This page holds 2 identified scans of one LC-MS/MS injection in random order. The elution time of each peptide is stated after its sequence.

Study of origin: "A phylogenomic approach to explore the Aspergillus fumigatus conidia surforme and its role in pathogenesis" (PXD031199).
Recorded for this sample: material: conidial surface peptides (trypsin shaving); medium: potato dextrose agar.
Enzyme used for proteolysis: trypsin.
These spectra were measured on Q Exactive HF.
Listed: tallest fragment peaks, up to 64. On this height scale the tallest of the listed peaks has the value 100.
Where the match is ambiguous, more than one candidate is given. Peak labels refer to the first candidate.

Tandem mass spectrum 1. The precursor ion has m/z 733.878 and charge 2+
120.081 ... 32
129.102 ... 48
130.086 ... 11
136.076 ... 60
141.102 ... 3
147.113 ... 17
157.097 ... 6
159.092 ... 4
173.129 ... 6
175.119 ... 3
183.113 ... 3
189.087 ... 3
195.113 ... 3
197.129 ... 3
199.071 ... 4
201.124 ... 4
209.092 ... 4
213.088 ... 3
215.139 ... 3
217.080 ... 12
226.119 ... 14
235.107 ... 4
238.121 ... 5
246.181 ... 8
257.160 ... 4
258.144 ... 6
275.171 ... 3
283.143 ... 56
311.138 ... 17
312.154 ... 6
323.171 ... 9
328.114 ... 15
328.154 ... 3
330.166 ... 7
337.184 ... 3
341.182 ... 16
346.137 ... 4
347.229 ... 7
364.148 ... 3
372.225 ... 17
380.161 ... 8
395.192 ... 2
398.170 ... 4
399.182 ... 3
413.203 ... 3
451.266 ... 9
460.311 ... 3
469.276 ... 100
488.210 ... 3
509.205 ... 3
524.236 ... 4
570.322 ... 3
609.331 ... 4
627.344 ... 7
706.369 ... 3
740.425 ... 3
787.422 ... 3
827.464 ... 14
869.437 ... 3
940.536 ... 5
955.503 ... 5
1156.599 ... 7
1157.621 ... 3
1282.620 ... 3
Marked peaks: 469.276 -> y4 | 136.076 -> immonium Y | 283.143 -> a2 | 129.102 -> y1-H2O | 120.081 -> immonium F | 311.138 -> b2 | 372.225 -> y3 | 147.113 -> y1 | 226.119 -> int. PQ | 827.464 -> y8 | 217.080 -> int. SE | 130.086 -> y1-NH3 | 323.171 -> int. PPQ | 451.266 -> y4-H2O | 380.161 -> b3-H2O | 627.344 -> y6 | 1156.599 -> y11 | 330.166 -> int. SEI | 312.154 -> int. SEI-H2O | 173.129 -> int. IS-CO | 258.144 -> y2-NH3 | 940.536 -> y9 | 201.124 -> int. IS | 609.331 -> y6-H2O | 398.170 -> b3 | 346.137 -> int. FSE-H2O | 257.160 -> y2-H2O | 235.107 -> int. FS | 199.071 -> int. SE-H2O | 509.205 -> b4-H2O | 570.322 -> y5 | 183.113 -> int. IS-H2O | 275.171 -> y2 | 740.425 -> y7 | 195.113 -> int. PP | 364.148 -> int. FSE | 189.087 -> int. SE-CO
Likeliest peptide: YFSEISLGTPPQK
Reliability: 0.99
RT: 49.6 min

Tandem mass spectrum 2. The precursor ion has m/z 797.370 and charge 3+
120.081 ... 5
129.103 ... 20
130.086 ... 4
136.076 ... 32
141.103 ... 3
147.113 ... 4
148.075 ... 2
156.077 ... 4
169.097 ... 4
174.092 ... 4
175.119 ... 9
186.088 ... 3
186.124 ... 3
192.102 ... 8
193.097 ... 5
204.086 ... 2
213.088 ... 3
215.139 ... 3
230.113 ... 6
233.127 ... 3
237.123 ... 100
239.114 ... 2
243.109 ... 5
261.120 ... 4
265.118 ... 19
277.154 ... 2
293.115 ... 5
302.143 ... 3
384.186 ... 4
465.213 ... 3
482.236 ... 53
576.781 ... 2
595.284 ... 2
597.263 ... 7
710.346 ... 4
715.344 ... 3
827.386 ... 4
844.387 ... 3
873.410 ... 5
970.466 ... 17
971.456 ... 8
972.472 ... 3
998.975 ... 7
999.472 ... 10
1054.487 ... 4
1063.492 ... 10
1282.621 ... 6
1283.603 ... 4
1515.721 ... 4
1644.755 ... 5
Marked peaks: 237.123 -> a2 | 482.236 -> y4 | 136.076 -> immonium Y | 265.118 -> b2 | 970.466 -> y8 | 999.472 -> y18(2+)+i | 1063.492 -> y19(2+) | 175.119 -> y1 | 597.263 -> y5 | 998.975 -> y18(2+) | 1282.621 -> y11 | 230.113 -> int. QT | 243.109 -> int. GGQ | 293.115 -> int. YE | 873.410 -> y7 | 1054.487 -> y19-H2O(2+) | 710.346 -> y6 | 465.213 -> y4-NH3 | 302.143 -> y3-NH3 | 186.088 -> int. GQ | 277.154 -> int. YI
Likeliest peptide: TYEGGQTSQRPSQPYIDYGSR
Reliability: 0.99
RT: 40.3 min